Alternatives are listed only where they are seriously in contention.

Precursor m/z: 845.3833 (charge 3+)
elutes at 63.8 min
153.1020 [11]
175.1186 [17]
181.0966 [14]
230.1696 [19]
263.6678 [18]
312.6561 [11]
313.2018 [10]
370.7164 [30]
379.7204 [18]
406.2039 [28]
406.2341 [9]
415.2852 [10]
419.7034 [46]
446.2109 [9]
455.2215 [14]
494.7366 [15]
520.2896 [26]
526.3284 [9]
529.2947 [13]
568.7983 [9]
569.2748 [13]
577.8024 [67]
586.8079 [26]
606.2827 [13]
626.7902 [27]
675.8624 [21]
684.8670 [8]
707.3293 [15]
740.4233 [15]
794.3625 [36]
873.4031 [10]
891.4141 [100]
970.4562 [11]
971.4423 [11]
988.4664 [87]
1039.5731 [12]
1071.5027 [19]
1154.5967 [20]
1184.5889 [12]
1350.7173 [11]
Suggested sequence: (tmt)-ARS(ph)VDALDDLT(ph)PPSTAESGSR - 99%
Modifications: a TMT 6/10/11-plex tag on the N-terminus, phosphorylation on S3 and phosphorylation on T11
Mass error: -0.8 ppm
Backbone bonds with an ion: 12 of 20
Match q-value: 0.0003
Species: Homo sapiens
Ions assigned: 175.1186 [y1 +R], 406.2039 [y4 +SGS], 606.2827 [y6 +AE], 707.3293 [y7 +T], 794.3625 [y8 +S], 891.4141 [y9 +P], 446.2109 [y9 2+], 988.4664 [y10 +P], 494.7366 [y10 2+], 312.6561 [b3 2+ +(tmt)-ARS(ph)], 419.7034 [b5 2+ +VD], 455.2215 [b6 2+ +A], 569.2748 [b8 2+ +LD], 626.7902 [b9 2+ +D], 873.4031 [y9-H2O], 970.4562 [y10-H2O], 971.4423 [y10-NH3], 1071.5027 [y11-H3PO4], 1184.5889 [y12-H3PO4], 526.3284 [b3-H3PO4], 263.6678 [b3-H3PO4 2+], 313.2018 [b4-H3PO4 2+], 740.4233 [b5-H3PO4], 370.7164 [b5-H3PO4 2+], 406.2341 [b6-H3PO4 2+], 1039.5731 [b8-H3PO4], 520.2896 [b8-H3PO4 2+], 1154.5967 [b9-H3PO4], 577.8024 [b9-H3PO4 2+], 230.1696 [cleaved tag]

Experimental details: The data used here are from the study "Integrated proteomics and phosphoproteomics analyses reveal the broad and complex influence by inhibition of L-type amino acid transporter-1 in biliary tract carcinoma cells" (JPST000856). Source species: Homo sapiens. Conditions of this sample: strain: KKU-213; material: biliary tract cancer cells; extract: IMAC phosphopeptide enrichment. Digestion enzyme: trypsin. The peptides were measured on Q Exactive.